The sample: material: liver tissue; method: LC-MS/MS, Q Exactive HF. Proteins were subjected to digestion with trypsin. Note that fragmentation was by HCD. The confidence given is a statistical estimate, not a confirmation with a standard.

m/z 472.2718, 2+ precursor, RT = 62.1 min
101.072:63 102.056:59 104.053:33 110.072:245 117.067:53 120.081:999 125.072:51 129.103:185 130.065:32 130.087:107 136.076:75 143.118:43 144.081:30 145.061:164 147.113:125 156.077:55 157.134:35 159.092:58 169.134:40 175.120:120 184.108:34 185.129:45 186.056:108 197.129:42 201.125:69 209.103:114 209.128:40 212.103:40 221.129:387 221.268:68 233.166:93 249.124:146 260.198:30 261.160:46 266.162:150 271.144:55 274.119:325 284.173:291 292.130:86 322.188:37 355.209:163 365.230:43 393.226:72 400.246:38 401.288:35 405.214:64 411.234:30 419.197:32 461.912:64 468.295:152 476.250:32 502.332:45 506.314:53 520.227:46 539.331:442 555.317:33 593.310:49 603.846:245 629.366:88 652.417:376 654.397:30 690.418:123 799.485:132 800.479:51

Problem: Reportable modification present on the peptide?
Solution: Yes, the following: carbamylation on the N-terminus.

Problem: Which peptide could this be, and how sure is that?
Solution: (+43.01)-TFLALAHK 99%

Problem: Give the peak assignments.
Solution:
ion	m/z
y1	147.113
y2	284.173
y3	355.209
y4	468.295
y5	539.331
y6	652.417
y7	799.485
y7++	400.246
b1	145.061
b2	292.130
b3	405.214
b4	476.250
y1-H2O	129.103
y1-NH3	130.087
y2-H2O	266.162
b2-H2O	274.119
a1	117.067
int. LA-CO	157.134
int. LA	185.129
int. AH	209.103
int. FL-CO	233.166
int. FL	261.160
int. LAH	322.188
int. ALAH	393.226
H immonium	110.072
F immonium	120.081